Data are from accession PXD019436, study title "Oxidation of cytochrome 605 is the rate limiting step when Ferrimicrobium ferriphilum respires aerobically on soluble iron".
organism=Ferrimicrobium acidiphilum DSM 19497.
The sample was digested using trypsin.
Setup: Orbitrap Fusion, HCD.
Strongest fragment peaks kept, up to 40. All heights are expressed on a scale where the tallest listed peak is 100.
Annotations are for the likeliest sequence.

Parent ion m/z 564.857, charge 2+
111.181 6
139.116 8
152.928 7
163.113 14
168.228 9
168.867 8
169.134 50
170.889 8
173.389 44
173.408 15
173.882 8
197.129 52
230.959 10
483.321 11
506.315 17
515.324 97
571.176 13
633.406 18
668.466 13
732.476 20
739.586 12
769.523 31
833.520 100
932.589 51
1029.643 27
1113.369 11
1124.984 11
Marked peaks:
633.406: y(5)
732.476: y(6)
833.520: y(7)
932.589: y(8)
1029.643: y(9)
515.324: y(9)^2+
197.129: b(2)
769.523: y(7)-CH4SO
506.315: y(9)-H2O^2+
169.134: a(2)
Candidate: VPVTVLM[+15.9949]LIK
Assignment confidence: 0.99
PTMs: oxidation on M7; Source protein: Type I restriction enzyme EcoKI subunit R (FEAC_25670, A0A0D8FR45); Protein positions: 1112-1121; Organism: Ferrimicrobium acidiphilum; Measured neutral mass: 1127.699 Da; Stretches of unproven order: L6-K10